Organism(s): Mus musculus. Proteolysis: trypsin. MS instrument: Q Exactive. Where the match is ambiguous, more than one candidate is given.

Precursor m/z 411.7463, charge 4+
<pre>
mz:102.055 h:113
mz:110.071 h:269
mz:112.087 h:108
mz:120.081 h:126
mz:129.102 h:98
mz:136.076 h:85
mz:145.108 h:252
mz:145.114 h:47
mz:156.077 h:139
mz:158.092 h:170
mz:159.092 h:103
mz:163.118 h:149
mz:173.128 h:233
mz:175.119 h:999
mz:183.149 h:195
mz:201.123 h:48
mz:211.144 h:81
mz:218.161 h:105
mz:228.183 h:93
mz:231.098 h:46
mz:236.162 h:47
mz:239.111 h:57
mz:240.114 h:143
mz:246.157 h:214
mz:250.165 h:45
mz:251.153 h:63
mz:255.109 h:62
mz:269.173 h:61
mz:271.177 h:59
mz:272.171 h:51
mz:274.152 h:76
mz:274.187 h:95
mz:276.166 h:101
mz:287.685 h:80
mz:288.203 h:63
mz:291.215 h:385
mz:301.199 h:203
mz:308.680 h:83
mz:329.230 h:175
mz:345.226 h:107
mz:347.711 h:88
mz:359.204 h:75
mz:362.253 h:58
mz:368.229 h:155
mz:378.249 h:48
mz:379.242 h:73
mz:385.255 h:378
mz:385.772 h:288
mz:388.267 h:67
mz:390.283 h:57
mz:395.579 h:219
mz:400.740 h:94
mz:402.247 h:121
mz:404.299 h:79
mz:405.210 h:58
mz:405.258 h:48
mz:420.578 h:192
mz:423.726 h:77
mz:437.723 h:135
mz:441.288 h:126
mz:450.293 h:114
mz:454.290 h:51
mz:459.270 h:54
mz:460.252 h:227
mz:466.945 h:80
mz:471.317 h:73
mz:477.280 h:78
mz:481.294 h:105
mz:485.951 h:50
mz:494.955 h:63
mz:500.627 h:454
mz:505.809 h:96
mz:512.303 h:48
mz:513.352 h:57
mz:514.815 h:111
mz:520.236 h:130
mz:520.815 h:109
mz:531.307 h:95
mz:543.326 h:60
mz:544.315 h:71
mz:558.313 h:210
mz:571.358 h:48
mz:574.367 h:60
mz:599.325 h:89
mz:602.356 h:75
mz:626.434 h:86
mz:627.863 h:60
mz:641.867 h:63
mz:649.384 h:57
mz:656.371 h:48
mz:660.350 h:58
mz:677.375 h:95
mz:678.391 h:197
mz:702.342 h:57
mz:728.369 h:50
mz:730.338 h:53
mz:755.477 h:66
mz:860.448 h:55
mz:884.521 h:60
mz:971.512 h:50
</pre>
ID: (itraq4)-TVDREELK(itraq4)PIR, 99%
PTMs: an iTRAQ 4-plex tag on the N-terminus and an iTRAQ 4-plex tag on K8 | Chemical formula: C66[13C]6H126N20[15N]2O21 | Calculated mass: 1642.9610 Da | Share of listed intensity explained: 41% | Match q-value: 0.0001 | Source protein: Carnitine O-palmitoyltransferase 1, liver isoform (Cpt1a, P97742) | Position in protein: 285-295 | Taxon: Mus musculus | Neutral mass: 1642.956 Da | Order taken from the database: none
Fragment matches: 102.055 [E immonium]; 112.087 [R-NH3 immonium]; 145.108 [cleaved tag]; 158.092 [y1-NH3]; 175.119 [y1]; 218.161 [a1]; 246.157 [b1]; 271.177 [y2-NH3]; 288.203 [y2]; 308.680 [b4 2+]; 329.230 [y4 2+]; 345.226 [b2]; 368.229 [y3-NH3]; 385.255 [y3]; 385.772 [y5 2+]; 395.579 [y8 3+]; 420.578 [b8 3+]; 437.723 [b6 2+]; 441.288 [y6-H2O 2+]; 450.293 [y6 2+]; 460.252 [b3]; 466.945 [y10 3+]; 505.809 [y7-H2O 2+]; 514.815 [y7 2+]; 599.325 [b4-NH3]; 641.867 [y9-NH3 2+]; 728.369 [b5-NH3]